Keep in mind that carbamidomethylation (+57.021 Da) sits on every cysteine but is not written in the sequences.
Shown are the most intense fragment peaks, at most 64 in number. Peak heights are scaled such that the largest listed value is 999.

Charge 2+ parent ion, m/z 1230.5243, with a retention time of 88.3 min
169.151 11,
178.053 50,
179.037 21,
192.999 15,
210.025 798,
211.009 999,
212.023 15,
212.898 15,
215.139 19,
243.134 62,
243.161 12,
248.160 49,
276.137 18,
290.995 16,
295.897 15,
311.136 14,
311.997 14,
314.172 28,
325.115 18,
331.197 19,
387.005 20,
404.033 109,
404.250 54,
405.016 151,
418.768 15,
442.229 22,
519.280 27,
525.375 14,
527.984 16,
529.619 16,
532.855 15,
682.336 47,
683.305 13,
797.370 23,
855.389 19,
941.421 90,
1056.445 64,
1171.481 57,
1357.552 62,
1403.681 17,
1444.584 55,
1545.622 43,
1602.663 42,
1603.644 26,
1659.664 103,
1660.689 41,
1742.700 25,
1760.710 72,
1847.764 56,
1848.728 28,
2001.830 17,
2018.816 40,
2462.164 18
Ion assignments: 248.160 [y_2 +TK], 404.250 [y_4 +GV], 519.280 [y_5 +D], 682.336 [y_6 +Y], 797.370 [y_7 +D], 941.421 [y_9 +GS], 1056.445 [y_10 +D], 1171.481 [y_11 +D], 1357.552 [y_12 +W], 1444.584 [y_13 +S], 1545.622 [y_14 +T], 1602.663 [y_15 +G], 1659.664 [y_16 +G], 1760.710 [y_17 +T], 1847.764 [y_18 +S], 2018.816 [y_20 +GN], 243.134 [b_2 +LE], 314.172 [b_3 +A], 442.229 [b_4 +Q], 1742.700 [y_17-H2O], 2001.830 [y_20-NH3], 683.305 [b_7-NH3], 215.139 [a_2]
Call: LEAQGNSTGGTSWDDGSDYDGVTK, probability 0.99
From protein: Jacalin-related lectin 34 (JAL34, O04310)
Observed mass: 2459.034 Da
Stretches of unproven order: L1-E2, G5-N6, G16-S17, G21-V22, T23-K24

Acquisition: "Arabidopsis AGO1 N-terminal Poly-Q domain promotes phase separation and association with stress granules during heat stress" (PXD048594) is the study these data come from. Sample organism: Arabidopsis thaliana. Sample details: material: seedlings, GFP immunoprecipitate. Peptides were produced with trypsin as the protease. Acquired on Q Exactive Plus.